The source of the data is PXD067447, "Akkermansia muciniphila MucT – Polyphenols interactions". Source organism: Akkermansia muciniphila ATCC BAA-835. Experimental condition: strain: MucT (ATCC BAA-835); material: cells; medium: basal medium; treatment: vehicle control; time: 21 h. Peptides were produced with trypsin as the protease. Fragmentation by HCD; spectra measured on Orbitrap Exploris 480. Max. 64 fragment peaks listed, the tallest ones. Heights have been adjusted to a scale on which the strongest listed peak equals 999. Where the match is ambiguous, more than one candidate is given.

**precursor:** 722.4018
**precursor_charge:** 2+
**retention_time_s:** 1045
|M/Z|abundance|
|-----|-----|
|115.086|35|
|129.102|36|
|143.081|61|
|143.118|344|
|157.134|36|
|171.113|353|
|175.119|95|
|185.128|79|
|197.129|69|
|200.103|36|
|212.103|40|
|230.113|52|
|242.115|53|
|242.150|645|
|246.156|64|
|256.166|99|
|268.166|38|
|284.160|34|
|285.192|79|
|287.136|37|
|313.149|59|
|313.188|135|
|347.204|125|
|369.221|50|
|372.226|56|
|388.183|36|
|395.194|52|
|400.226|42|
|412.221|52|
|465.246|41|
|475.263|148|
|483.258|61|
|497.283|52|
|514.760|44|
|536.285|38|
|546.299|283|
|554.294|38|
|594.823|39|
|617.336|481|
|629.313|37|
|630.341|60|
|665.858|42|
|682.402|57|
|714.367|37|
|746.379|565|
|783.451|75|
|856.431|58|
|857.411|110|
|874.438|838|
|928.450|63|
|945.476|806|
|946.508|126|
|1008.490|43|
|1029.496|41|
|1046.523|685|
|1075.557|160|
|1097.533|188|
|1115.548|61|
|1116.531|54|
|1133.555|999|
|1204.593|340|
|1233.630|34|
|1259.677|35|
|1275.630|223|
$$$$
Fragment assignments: y10 1075.557, y9 946.508, b3 256.166, y1 175.119, b2 185.128, y8 783.451, y12²⁺ 630.341, y7 682.402, y5 497.283, y3 369.221, y13²⁺ 665.858, y9-NH3²⁺ 465.246, y11²⁺ 594.823, a2 157.134, y12 1259.677
Ranked matches:
1. LAAIEYTGKGAPPR 0.90
Modified residues: none
Elemental formula: C65H106N18O19
Calculated monoisotopic mass: 1442.7882 Da
Precursor error: +0.6 ppm
Intensity explained: 11%
Cleavages seen: 10 of 13
Neutral mass: 1442.789 Da
Residues whose order the peaks leave open: G8-K9, G10-A11
Apparently also in the isolation window: GIAASTAQEAAQTAR/2 at m/z 723.37, with b2 171.113, b3 242.150, y2 246.156, b4 313.188, y3 347.204, y4 475.263, y5 546.299, y6 617.336, y7 746.379, y8 874.438, y9 945.476, y10 1046.523, y11 1133.555, y12 1204.593, y13 1275.630